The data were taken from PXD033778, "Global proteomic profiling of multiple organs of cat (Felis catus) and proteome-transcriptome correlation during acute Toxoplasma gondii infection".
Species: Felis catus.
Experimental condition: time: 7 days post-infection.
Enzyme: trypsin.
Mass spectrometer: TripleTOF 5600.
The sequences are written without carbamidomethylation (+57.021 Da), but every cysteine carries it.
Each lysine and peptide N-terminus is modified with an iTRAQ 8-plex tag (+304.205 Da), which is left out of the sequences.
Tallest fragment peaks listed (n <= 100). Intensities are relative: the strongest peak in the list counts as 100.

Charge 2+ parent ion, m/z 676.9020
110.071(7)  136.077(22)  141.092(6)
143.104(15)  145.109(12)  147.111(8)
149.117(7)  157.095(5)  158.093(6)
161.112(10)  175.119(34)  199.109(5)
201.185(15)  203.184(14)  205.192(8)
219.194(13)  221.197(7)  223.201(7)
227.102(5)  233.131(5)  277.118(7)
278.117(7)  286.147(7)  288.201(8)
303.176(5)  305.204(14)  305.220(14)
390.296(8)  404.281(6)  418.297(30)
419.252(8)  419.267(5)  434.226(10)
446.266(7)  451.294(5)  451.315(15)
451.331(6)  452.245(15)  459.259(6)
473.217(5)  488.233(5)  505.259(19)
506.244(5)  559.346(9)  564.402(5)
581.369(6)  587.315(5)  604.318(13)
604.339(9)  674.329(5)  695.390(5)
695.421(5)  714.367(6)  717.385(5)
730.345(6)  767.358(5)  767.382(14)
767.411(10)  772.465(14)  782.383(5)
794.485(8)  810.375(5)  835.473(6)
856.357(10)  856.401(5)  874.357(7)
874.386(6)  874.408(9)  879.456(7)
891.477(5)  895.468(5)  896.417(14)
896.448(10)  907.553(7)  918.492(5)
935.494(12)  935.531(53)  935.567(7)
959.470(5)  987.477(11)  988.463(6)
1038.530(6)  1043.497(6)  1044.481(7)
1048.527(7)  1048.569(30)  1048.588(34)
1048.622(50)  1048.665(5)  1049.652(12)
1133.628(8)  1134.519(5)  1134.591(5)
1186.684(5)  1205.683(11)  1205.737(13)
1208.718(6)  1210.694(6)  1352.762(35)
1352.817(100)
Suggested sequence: IYNVIGTIR [45%]; or IYNVIGTLR [45%]
Labelled peaks for the first candidate: 1352.817 -> p | 935.531 -> y8 | 175.119 -> y1 | 1048.588 -> b7-NH3 | 418.297 -> b1 | 136.077 -> imm(Y) | 772.465 -> y7 | 559.346 -> y5 | 288.201 -> y2 | 390.296 -> a1 | 794.485 -> b4 | 446.266 -> y4 | 907.553 -> b5 | 459.259 -> y8-H2O 2+ | 581.369 -> b2 | 158.093 -> y1-NH3 | 695.390 -> b3 | 918.492 -> y8-NH3